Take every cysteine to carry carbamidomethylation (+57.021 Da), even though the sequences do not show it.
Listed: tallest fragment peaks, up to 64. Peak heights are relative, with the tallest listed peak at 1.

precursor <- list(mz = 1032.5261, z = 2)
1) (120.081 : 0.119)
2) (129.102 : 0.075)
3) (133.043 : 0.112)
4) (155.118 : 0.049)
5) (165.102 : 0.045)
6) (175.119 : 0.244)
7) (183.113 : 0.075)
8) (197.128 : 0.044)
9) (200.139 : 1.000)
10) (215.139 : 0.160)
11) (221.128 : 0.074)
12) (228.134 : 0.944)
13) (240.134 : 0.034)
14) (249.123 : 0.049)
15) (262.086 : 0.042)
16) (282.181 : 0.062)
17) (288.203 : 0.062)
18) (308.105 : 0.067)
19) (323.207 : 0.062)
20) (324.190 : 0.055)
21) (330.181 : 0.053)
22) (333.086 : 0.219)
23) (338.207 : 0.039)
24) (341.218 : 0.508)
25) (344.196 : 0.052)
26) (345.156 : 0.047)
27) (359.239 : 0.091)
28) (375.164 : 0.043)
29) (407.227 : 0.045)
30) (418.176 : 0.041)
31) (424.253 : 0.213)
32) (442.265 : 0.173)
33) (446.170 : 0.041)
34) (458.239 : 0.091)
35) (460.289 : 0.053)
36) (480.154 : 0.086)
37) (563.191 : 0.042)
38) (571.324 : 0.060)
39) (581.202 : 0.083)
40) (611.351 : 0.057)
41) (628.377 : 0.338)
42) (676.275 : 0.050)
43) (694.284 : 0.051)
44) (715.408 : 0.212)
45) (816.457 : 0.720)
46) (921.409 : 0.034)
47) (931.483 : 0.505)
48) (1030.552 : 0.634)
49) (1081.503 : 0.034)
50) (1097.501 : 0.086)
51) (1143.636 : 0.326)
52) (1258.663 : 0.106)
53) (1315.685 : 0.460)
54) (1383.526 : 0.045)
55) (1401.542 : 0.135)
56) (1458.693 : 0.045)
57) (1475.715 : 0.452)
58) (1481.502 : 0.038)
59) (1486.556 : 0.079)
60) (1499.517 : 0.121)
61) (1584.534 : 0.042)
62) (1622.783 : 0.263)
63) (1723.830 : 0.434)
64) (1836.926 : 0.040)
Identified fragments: 175.119 = y(1) +R; 288.203 = y(2) +I; 359.239 = y(3) +A; 460.289 = y(4) +T; 628.377 = y(6) +PA; 715.408 = y(7) +S; 816.457 = y(8) +T; 931.483 = y(9) +D; 1030.552 = y(10) +V; 1143.636 = y(11) +I; 1258.663 = y(12) +D; 1315.685 = y(13) +G; 1475.715 = y(14) +C; 1622.783 = y(15) +F; 1723.830 = y(16) +T; 1836.926 = y(17) +I; 228.134 = b(2) +NL; 341.218 = b(3) +I; 442.265 = b(4) +T; 921.409 = b(8); 611.351 = y(6)-NH3; 1458.693 = y(14)-NH3; 323.207 = b(3)-H2O; 324.190 = b(3)-NH3; 424.253 = b(4)-H2O; 571.324 = b(5)-H2O; 200.139 = a(2); 197.128 = int IT-H2O; 215.139 = int IT; 221.128 = int TF-CO; 249.123 = int TF; 308.105 = int FC; 333.086 = int CGD; 446.170 = int CGDI; 480.154 = int FCGD; 120.081 = imm. F; 133.043 = imm. C(cam)
Suggested sequence: NLITFCGDIVDTSPATAIR - 99%
PTMs: only the fixed ones | Error: +0.9 ppm | Intensity explained: 85% | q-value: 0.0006 | Stretches of unproven order: N1-L2, P14-A15

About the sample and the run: The study's record names Spodoptera frugiperda and Trichoplusia ni. Proteolysis was carried out with trypsin. Processing: isotope clusters collapsed and converted to charge 1; other peaks left as measured.